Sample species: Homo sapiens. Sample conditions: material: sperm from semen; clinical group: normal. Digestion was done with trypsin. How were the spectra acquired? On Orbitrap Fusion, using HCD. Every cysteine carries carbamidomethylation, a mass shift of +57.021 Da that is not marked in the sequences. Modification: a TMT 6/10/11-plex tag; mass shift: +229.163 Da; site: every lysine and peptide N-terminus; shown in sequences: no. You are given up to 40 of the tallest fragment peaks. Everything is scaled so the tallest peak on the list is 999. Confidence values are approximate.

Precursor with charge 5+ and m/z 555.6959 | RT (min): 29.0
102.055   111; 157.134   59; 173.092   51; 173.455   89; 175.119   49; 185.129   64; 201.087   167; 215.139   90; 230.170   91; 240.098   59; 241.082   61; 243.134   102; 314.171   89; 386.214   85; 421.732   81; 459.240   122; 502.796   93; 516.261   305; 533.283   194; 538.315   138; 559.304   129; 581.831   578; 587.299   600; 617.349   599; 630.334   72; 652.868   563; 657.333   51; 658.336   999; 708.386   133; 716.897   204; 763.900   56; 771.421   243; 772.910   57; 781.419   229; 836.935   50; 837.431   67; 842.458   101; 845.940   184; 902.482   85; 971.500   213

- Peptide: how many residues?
  Residue count: 22.

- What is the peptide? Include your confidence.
  NDGAALAELEEQAASANKPNFR
Certainty: high

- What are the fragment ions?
  E immonium at 102.055, int(AL-CO) at 157.134, int(AE-CO) at 173.092, y1 at 175.119, int(AL) at 185.129, int(AE) at 201.087, int(EL-CO) at 215.139, whole tag at 230.170, int(EL) at 243.134, int(LAE) at 314.171, b2 at 459.240, y6 2+ at 502.796, b3 at 516.261, y4 at 533.283, y7 2+ at 538.315, a4 at 559.304, y8 2+ at 581.831, b4 at 587.299, y9 2+ at 617.349, y10 2+ at 652.868, b5 at 658.336, y11-NH3 2+ at 708.386, y11 2+ at 716.897, b6 at 771.421, y12-NH3 2+ at 772.910, y12 2+ at 781.419, y13-H2O 2+ at 836.935, y13-NH3 2+ at 837.431, b7 at 842.458, y13 2+ at 845.940, y14 2+ at 902.482, b8 at 971.500

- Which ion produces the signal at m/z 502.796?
  The signal at m/z 502.796 corresponds to y6 2+, namely the last 6 residues (NKPNFR), charge 2+.

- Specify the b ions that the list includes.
  b2, b3, b4, b5, b6, b7 and b8.